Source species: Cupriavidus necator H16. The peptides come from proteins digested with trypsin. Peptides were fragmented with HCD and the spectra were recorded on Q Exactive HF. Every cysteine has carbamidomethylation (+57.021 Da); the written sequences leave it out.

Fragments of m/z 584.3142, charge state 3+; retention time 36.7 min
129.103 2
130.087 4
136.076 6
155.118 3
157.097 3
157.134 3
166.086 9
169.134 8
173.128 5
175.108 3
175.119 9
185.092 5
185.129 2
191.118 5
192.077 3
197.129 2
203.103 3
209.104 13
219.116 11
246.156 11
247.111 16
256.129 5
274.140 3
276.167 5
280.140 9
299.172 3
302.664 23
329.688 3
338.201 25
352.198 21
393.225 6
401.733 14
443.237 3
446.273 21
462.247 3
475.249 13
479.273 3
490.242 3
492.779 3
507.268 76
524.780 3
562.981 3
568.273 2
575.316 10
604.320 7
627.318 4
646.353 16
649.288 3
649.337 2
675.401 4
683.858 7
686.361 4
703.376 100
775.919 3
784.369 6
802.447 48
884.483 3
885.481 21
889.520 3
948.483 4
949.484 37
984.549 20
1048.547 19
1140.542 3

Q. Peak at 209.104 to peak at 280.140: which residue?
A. The gap comes to 71.036. The residue that fits is alanine (A), residue mass 71.037.

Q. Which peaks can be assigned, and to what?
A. 129.103 int(VG-CO), 157.097 int(VG), 157.134 int(AL-CO), 169.134 int(PV-CO), 175.119 y1, 185.129 int(AL), 197.129 int(PV), 209.104 b2, 219.116 int(VM[+15.9949]-CO), 247.111 int(VM[+15.9949]), 276.167 y2, 280.140 b3, 299.172 int(ALN), 302.664 b6^2, 352.198 b7^2, 393.225 b4, 401.733 b8^2, 446.273 y4, 475.249 b9^2, 479.273 a5, 490.242 b5-NH3, 507.268 b5, 524.780 b10^2, 562.981 p-CH4SO^3, 575.316 y5, 604.320 b6, 646.353 y6, 686.361 b7-NH3, 885.481 y9-CH4SO, 984.549 y10-CH4SO

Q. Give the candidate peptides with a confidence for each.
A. AHALNPVVM[+15.9949]VGAEGLTR
Match confidence: near certain, 99%